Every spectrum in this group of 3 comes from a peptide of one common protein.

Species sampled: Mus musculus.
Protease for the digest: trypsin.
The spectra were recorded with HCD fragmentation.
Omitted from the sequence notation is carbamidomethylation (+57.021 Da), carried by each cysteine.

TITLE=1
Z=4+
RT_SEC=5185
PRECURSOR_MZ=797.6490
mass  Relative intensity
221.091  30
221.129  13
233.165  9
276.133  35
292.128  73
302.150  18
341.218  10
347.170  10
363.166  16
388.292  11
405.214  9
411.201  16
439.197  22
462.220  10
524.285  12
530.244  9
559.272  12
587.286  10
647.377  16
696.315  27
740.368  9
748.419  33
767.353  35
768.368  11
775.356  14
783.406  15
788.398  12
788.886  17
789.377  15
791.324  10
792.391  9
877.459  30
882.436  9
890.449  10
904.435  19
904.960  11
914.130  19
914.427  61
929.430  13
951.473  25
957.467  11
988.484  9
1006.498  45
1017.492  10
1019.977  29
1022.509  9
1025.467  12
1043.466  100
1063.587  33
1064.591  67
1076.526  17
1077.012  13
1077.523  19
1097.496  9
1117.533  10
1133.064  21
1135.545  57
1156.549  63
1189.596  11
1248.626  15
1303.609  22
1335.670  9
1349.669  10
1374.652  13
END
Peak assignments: y3 at 388.292 | y6 at 647.377 | y7 at 748.419 | y8 at 877.459 | y9 at 1006.498 | y10 at 1135.545 | y11 at 1248.626 | y12 at 1349.669 | y18++ at 1019.977 | y19++ at 1076.526 | y20++ at 1133.064 | y21++ at 1189.596 | y23+++ at 890.449 | y24+++ at 914.130 | y9-H2O at 988.484 | y10-H2O at 1117.533 | y10-H2O++ at 559.272 | b3-H2O at 302.150 | int FQA at 347.170 | int QAY at 363.166 | int YQI at 405.214
Best match: ATFQAYQILIGKDMEETIEEETSGDLKK [99%]
Another precursor seems to contribute: GYAFIEFASFEDAK, 2+, precursor 797.88. Ions: b2 at 221.091 | b3 at 292.128 | b4 at 439.197 | y4 at 462.220 | y6 at 696.315 | y7 at 767.353 | y8 at 914.427 | y9 at 1043.466 | y10 at 1156.549 | y12 at 1374.652

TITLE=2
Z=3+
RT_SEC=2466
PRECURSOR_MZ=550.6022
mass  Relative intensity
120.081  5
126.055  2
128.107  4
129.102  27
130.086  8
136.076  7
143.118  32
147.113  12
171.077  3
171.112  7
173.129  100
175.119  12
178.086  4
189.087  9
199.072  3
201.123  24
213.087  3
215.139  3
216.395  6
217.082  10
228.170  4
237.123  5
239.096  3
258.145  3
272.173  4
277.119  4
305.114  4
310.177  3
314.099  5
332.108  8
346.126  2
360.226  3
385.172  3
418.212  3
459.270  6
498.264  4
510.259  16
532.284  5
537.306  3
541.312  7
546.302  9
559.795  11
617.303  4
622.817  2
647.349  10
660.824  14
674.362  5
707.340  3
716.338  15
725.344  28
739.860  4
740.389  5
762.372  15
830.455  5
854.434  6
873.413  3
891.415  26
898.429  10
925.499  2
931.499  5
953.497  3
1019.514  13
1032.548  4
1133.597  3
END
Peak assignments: y1 at 175.119 | y4 at 459.270 | y5 at 546.302 | y6 at 647.349 | y7 at 762.372 | y8 at 891.415 | y9 at 1019.514 | y9++ at 510.259 | y10++ at 559.795 | y11++ at 617.303 | y12++ at 660.824 | y13++ at 725.344 | b2 at 201.123 | y8-H2O at 873.413 | y13-H2O++ at 716.338 | a2 at 173.129 | int TS-H2O at 171.077 | int TS at 189.087 | int ES-H2O at 199.072 | int ES at 217.082 | int VK at 228.170 | int KE at 258.145 | int ESD-H2O at 314.099 | int ESD at 332.108 | int EDT at 346.126
Best match: SLESDVKEDTSGNLR [99%]

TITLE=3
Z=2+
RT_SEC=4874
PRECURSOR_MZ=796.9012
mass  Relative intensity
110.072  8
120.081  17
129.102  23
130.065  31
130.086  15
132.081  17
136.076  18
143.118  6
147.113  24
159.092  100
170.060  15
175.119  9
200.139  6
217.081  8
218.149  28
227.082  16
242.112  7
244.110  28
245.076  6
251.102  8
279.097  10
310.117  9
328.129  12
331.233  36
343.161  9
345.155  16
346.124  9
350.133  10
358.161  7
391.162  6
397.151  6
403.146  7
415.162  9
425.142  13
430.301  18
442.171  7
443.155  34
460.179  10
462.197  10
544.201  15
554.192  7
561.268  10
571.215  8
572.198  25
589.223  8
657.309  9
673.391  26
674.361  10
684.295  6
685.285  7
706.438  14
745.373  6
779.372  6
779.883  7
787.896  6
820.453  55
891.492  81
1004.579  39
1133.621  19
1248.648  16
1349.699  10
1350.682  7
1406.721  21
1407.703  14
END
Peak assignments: y1 at 147.113 | y2 at 218.149 | y3 at 331.233 | y4 at 430.301 | y6 at 673.391 | y7 at 820.453 | y8 at 891.492 | y9 at 1004.579 | y10 at 1133.621 | y11 at 1248.648 | y12 at 1349.699 | y13 at 1406.721 | b2 at 244.110 | b3 at 345.155 | b4 at 460.179 | b5 at 589.223 | y1-H2O at 129.102 | y1-NH3 at 130.086 | y2-H2O at 200.139 | b4-H2O at 442.171 | b5-H2O at 571.215 | b6-H2O at 684.295 | precursor-H2O++ at 787.896 | int TD at 217.081 | int DE at 245.076 | int NEV at 343.161 | int TDE at 346.124 | int DEL at 358.161 | int FNE at 391.162 | int GTDE at 403.146 | int AFNE at 462.197 | imm F at 120.081 | imm W at 159.092
Best match: WGTDELAFNEVLAK [99%]

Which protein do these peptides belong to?
Annexin A13 (Anxa13, Q99JG3).

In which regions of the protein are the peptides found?
SLESDVKEDTSGNLR (136-150), WGTDELAFNEVLAK (187-200), ATFQAYQILIGKDMEETIEEETSGDLKK (208-235).

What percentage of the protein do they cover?
18%, that is 57 of 317 residues.